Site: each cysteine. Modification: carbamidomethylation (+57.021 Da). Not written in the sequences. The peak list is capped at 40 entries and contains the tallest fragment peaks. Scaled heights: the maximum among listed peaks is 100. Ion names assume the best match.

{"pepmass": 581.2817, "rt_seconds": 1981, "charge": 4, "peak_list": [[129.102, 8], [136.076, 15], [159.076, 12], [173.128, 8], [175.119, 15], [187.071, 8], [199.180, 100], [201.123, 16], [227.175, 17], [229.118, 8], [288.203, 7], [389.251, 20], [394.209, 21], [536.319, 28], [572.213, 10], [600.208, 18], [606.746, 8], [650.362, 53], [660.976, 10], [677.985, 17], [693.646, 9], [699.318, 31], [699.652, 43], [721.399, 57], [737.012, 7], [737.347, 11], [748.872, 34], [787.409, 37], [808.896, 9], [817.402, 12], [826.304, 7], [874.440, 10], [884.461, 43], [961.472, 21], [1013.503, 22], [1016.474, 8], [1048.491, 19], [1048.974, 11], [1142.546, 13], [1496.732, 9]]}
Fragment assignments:
  175.119 y1
  288.203 y2
  389.251 y3
  536.319 y4
  650.362 y5
  721.399 y6
  884.461 y7
  1013.503 y8
  1142.546 y9
  1496.732 y12
  748.872 y12^2
  817.402 y13^2
  660.976 y16^3
  699.318 y17^3
  737.012 y18^3
  227.175 b2
  808.896 y13-NH3^2
  199.180 a2
  159.076 int(DA-CO)
  187.071 int(DA)
  201.123 int(ID-CO)
  229.118 int(ID)
  136.076 immonium Y
  699.652 y17^3 M+1
  737.347 y18^3 M+1
Peptide: LIDAM[Oxidation]EHPEKEEYANFTIR
Assignment confidence: firm
Other possibilities: none close
Error: -0.9 ppm; Explained intensity: 74%; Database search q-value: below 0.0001

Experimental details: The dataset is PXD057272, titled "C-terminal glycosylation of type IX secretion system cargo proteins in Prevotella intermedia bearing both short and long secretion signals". The sample was obtained from Prevotella intermedia ATCC 25611 = DSM 20706. Experimental condition: strain: ATCC 25611; medium: brain-heart infusion and tryptic soy broth with hemin, vitamin K and cysteine; time: 24 h growth. The protease used was trypsin. Tandem mass spectra were obtained on Orbitrap Fusion Lumos.